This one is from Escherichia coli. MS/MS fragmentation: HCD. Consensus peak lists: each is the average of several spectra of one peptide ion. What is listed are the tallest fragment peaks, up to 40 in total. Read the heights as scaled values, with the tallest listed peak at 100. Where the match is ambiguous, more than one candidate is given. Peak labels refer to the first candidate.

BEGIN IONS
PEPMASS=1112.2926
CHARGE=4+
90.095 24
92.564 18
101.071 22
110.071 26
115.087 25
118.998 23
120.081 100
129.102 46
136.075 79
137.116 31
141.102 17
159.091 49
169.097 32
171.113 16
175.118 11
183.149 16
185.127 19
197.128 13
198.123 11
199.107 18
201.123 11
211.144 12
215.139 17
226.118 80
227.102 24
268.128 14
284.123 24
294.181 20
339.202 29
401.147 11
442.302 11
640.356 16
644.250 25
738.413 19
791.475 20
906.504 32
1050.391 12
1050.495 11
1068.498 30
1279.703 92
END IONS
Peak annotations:
294.181	y2 +FK
791.475	y6
906.504	y7 +N[+0.9840]
1279.703	y10 +PLY
640.356	y10++
442.302	b4
1068.498	b10
129.102	y1-H2O
1050.495	b10-H2O
284.123	int. PEG
339.202	int. PQL
101.071	imm Q
120.081	imm F
136.075	imm Y
Top hit: KTLVYCSEGSPEGFNPQLFTSGTTYDASSVPLYN[+0.9840]RLVEFK - 0.60